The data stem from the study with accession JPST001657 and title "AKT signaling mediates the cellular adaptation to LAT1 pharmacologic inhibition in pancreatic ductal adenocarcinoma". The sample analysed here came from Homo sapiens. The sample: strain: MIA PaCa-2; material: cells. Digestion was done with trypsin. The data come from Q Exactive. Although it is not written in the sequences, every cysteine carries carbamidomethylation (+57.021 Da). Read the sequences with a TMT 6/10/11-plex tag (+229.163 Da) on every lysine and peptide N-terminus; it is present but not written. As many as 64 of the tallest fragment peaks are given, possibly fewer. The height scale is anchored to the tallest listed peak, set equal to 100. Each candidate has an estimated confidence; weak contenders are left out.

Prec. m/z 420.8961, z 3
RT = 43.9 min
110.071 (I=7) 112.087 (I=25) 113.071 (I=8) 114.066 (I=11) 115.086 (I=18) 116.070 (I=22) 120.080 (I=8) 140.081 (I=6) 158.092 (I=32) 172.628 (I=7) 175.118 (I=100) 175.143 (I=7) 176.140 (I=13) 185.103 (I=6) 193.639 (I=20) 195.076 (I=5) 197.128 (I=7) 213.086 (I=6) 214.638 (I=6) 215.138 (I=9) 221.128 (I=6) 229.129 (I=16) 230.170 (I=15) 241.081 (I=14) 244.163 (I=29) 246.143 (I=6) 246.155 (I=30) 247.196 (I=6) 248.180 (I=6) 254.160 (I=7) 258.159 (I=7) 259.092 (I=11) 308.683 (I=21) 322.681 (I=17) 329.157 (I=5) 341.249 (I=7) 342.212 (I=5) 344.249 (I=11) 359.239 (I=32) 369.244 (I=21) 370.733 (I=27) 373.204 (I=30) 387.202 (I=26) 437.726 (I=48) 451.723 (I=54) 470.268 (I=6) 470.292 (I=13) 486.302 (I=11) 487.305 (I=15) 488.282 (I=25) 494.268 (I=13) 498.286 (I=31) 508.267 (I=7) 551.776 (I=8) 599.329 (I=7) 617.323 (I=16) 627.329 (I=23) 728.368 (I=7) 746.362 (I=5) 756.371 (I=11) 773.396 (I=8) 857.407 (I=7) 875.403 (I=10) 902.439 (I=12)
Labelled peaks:
y1 +R 175.118
y2 +A 246.155
y3 +L 359.239
y4 +E 488.282
y5 +E 617.323
y6 +E 746.362
y7 +E 875.403
b1^2 +R 193.639
b2^2 +E 258.159
b3^2 +E 322.681
b4 +E 773.396
b4^2 387.202
b5 +E 902.439
b5^2 451.723
b6^2 +L 508.267
y1-NH3 158.092
y2-NH3 229.129
y3-NH3 342.212
y4-H2O 470.268
b2-NH3 498.286
b3-NH3 627.329
b4-NH3 756.371
int. EE-H2O 241.081
int. EE 259.092
imm R-NH3 112.087
tag ion 230.170
Ranked matches: {"REEEELAR": "high"}
Chemical formula: C49[13C]4H90N15[15N]O19; Precursor mass error: -0.6 ppm; Matched intensity: 55%; Backbone bonds with an ion: 7 of 7; Protein: GRB10-interacting GYF protein 2 (GIGYF2, Q6Y7W6); Residues: 780-787; Protein's organism: Homo sapiens; Precursor neutral mass: 1259.666 Da; Order not shown by the fragments: none